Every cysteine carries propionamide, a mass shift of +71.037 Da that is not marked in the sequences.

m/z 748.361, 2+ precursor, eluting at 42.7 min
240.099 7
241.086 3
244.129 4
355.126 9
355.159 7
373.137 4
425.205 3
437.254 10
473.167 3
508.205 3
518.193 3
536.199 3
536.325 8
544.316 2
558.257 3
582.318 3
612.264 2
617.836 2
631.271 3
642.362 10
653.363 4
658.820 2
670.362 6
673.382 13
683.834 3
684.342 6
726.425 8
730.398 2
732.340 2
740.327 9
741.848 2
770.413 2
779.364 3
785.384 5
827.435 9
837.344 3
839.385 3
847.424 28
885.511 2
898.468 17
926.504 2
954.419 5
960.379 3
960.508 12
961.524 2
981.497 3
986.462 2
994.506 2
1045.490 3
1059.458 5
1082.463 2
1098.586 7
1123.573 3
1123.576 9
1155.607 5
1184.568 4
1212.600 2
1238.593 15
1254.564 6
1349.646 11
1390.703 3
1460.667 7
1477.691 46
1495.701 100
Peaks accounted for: 437.254 = y3+ +YVR; 536.325 = y4+ +V; 673.382 = y5+ +H; 847.424 = y6+ +C; 960.508 = y7+ +L; 1123.573 = y8+ +Y; 1238.593 = y9+ +D; 683.834 = y10++ +Q; 373.137 = b3+ +EQD; 536.199 = b4+ +Y; 960.379 = b7+ +LCH; 1059.458 = b8+ +V; 1349.646 = y10-NH3+; 240.099 = b2-H2O+; 241.086 = b2-NH3+; 355.126 = b3-H2O+; 518.193 = b4-H2O+; 631.271 = b5-H2O+; 508.205 = a4+; 1495.701 = precursor+
Peptide call: EQDYLCHVYVR
Confidence: near certain, 99%
Also possible: nothing close
Calculated monoisotopic mass: 1494.6925 Da | Protein: Synaptobrevin homolog YKT6 (YKT6, O15498) | Position in protein: 61-71 | Organism: Homo sapiens | Precursor neutral mass: 1494.707 Da | Order taken from the database: Y9-R11

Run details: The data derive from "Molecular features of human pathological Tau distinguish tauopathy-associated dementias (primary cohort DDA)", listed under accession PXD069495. Biological source: Homo sapiens. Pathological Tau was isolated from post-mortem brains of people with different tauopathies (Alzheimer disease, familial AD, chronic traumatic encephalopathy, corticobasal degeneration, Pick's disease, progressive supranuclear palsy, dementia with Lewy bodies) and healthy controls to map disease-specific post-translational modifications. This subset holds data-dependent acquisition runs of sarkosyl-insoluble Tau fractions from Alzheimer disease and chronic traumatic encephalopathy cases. Sample conditions: material: cerebral cortex; clinical group: chronic traumatic encephalopathy; extract: sarkosyl-insoluble fraction. Protease: trypsin. Which instrument? timsTOF Pro.